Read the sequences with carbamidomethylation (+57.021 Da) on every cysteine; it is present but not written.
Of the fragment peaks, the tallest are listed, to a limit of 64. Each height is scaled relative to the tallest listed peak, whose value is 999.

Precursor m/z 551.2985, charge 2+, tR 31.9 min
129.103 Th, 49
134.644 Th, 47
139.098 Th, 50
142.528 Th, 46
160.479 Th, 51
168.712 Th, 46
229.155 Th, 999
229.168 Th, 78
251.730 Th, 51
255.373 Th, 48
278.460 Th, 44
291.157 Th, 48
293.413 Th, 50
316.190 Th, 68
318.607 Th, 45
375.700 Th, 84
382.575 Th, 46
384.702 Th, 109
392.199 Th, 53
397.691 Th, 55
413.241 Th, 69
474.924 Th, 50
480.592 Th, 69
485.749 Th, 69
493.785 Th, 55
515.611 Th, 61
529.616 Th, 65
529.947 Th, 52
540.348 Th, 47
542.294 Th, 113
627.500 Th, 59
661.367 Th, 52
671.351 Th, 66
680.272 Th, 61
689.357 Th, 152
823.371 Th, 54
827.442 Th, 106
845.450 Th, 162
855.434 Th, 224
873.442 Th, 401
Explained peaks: {"y2 +PL": 229.155, "y3 +S": 316.190, "y4 +P": 413.241, "y9++": 493.785, "b6": 689.357, "b8 +PS": 873.442, "b9++ +P": 485.749, "b6-H2O": 671.351, "b7-H2O++": 384.702, "b8-H2O": 855.434, "a6": 661.367, "a8": 845.450, "parent-H2O++": 542.294}
What it could be: {"DRSKTTPSPL": "confident, 99%"}
Modified residues: none | Theoretical neutral mass: 1100.5826 Da | Intensity explained: 63% | Taxon: Trichoplusia ni | Observed mass: 1100.582 Da

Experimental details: The sample material stems from Trichoplusia ni. Recorded for this sample: strain: High Five cells; material: purified recombinant human UBR4/KCMF1/CALM1 complex with copurified insect proteins; extract: HisTrap affinity and size-exclusion purification. Digestion enzyme: Asp-N. Instrument and fragmentation method: Orbitrap Exploris 480, HCD.